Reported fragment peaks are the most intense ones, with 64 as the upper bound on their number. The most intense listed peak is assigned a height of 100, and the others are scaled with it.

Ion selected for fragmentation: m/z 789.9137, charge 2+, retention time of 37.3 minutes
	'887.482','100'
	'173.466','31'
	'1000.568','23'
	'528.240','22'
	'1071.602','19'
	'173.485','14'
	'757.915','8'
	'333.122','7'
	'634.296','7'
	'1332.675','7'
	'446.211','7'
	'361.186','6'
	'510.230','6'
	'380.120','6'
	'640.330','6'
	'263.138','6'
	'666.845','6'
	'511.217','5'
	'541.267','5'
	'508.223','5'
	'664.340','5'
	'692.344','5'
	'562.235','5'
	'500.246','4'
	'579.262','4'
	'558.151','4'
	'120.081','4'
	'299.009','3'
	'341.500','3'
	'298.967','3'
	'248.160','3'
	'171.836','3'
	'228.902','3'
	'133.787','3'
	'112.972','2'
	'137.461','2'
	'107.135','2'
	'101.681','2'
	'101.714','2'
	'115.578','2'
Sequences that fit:
- FVNM[+15.9949]ALPNSELVTK (confidence 0.90)
Modified residues: oxidation on M4
Formula: C70H115N17O22S
Theoretical neutral mass: 1577.8123 Da
Precursor error: +0.3 ppm
Cleavages seen: 6 of 13
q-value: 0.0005
Precursor neutral mass: 1577.813 Da
Peak identities:
248.160 y(2)
887.482 y(8)
1000.568 y(9)
1071.602 y(10)
1332.675 y(12)
666.845 y(12)++
361.186 b(3)
508.223 b(4)
579.262 b(5)
692.344 b(6)
562.235 b(5)-NH3
757.915 parent-CH4SO++
333.122 internal-NM[+15.9949]A
640.330 internal-PNSELV
120.081 immonium F

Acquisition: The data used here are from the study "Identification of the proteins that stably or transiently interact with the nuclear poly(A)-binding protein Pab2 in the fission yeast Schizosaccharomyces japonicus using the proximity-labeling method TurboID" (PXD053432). Source species: Schizosaccharomyces japonicus. The sample: material: vegetative cells; genotype: parental strain (untagged); treatment: no bait (parental control); extract: streptavidin enrichment of biotinylated proteins. Proteins were subjected to digestion with trypsin. Data were collected with HCD fragmentation on Orbitrap Fusion.